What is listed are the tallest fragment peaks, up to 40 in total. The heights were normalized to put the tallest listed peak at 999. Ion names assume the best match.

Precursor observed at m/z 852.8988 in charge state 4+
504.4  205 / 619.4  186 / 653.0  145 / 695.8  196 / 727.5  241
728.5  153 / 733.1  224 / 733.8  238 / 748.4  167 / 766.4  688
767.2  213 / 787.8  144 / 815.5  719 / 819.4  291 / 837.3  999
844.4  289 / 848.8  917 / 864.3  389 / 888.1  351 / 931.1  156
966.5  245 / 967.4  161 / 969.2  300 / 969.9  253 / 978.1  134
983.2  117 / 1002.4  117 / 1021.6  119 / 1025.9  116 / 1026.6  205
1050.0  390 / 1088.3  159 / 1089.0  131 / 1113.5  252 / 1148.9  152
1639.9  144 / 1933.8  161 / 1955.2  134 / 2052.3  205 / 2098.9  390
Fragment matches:
504.4  y(5)
619.4  y(6) +D
748.4  y(7) +E
819.4  y(8) +A
966.5  y(9) +F
1113.5  y(10) +F
1955.2  y(17)
978.1  y(17)++
983.2  y(25)+++
1025.9  y(26)+++ +E
1050.0  y(27)+++ +A
766.4  b(6)
733.1  b(18)+++
1148.9  b(19)++ +V
815.5  b(20)+++ +F
864.3  b(21)+++ +F
888.1  b(22)+++ +A
931.1  b(23)+++ +E
1002.4  b(25)+++ +DV
1021.6  b(26)+++ +G
695.8  y(18)+++ or b(17)+++
837.3  b(14)-H2O++ or b(14)-NH3++
969.2  b(24)+++ or y(17)-H2O++
848.8  p-H2O++++
767.2  b(6) 13C
967.4  y(9) 13C
What it could be:
1) M[Oxidation]DAEFRHDSGYEVHHQKLVFFAEDVGSNK 98%
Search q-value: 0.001
Source protein: Amyloid-beta precursor protein (APP, P05067)
Position in protein: 671-699
Organism: Homo sapiens
Precursor neutral mass: 3407.566 Da
Order not shown by the fragments: M1-D2, F5-R6, H7-E12, V13-L18, S27-K29

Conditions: Species of origin: Homo sapiens. In vitro kinase assay testing whether LRRK2 phosphorylates amyloid precursor protein (APP751), with phosphosites mapped by LC-MS/MS and quantification of the T724-containing peptide. The sample: material: recombinant APP751 protein, in vitro kinase reaction; treatment: LRRK2 wild-type full-length kinase assay; extract: in-gel digest (SDS-PAGE). Digestion protease: trypsin. Source instrument: Orbitrap Fusion. The fragment scans are low resolution (about ±0.5 m/z).